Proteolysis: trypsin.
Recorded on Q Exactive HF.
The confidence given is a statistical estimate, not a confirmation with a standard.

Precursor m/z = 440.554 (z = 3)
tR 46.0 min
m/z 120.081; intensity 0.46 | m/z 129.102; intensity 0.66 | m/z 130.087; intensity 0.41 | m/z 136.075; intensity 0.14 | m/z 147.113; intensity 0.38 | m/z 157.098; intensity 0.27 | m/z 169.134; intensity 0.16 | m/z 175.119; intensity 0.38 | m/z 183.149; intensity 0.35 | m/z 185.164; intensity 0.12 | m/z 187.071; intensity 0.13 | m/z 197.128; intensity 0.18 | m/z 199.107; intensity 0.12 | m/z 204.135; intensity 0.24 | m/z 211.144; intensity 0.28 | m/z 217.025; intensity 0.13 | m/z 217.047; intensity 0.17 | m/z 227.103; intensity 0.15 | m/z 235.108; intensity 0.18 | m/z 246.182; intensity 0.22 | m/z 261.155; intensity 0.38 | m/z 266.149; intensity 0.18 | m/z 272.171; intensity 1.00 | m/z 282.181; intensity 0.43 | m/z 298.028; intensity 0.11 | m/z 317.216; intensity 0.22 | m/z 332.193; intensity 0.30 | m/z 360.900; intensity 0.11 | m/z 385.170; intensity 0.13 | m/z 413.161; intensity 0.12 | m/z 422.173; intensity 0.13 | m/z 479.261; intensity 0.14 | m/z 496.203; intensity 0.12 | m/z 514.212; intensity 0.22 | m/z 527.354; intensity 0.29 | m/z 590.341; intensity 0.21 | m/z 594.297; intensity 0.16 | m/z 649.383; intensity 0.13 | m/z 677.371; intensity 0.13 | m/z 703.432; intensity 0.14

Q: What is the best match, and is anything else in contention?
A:
#1 TPEGEIVDFAGGK (high, 99%)

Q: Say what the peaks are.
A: 147.113 = y1; 204.135 = y2; 261.155 = y3; 332.193 = y4; 479.261 = y5; 199.107 = b2; 385.170 = b4; 514.212 = b5; 129.102 = y1-H2O; 130.087 = y1-NH3; 496.203 = b5-H2O; 120.081 = imm(F)

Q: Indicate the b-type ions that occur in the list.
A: b2, b4 and b5.

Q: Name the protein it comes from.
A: SMP-30/Gluconolactonase/LRE-like region domain-containing protein (AFUA_8G01980, Q4WBE2, Aspergillus fumigatus), residues 367 to 379.

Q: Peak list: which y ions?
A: y1, y2, y3, y4 and y5.